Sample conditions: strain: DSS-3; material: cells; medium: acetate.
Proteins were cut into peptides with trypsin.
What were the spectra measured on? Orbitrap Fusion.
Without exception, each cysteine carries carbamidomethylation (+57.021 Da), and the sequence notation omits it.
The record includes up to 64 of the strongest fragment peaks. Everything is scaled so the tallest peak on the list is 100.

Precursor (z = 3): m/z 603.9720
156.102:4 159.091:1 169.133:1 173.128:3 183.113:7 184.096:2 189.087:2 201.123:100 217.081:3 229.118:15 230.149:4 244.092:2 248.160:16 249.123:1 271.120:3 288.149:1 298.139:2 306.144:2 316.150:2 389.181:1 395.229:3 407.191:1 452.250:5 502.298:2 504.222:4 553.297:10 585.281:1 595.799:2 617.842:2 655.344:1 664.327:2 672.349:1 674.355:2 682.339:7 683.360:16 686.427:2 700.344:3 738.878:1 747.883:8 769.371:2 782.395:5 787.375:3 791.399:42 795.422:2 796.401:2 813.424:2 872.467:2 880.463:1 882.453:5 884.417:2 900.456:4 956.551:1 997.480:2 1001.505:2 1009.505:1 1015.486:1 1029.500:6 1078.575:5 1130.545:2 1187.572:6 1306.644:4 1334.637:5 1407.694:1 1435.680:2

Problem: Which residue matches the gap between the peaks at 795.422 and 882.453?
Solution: It works out to 87.031, which fits serine (S) (residue mass 87.032).

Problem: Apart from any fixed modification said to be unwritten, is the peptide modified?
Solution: Modifications to report: none.

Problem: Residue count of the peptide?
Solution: Length: 16 residues.

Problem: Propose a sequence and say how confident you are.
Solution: DLSEMRPVSIETGFTK, firm, 99%

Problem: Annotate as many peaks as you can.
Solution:
y_2: 248.160
y_3: 395.229
y_4: 452.250
y_5: 553.297
y_6: 682.339
y_7: 795.422
y_8: 882.453
y_10: 1078.575
y_11++: 617.842
y_12++: 683.360
y_13++: 747.883
y_14++: 791.399
b_2: 229.118
b_3: 316.150
b_9: 1015.486
y_2-H2O: 230.149
y_6-H2O: 664.327
y_12-H2O++: 674.355
y_13-H2O++: 738.878
y_14-H2O++: 782.395
b_3-H2O: 298.139
b_9-H2O: 997.480
a_2: 201.123
SE-CO internal: 189.087
SE internal: 217.081
FT internal: 249.123
MR internal: 288.149
TGF internal: 306.144
TGFT internal: 407.191
SEMR internal: 504.222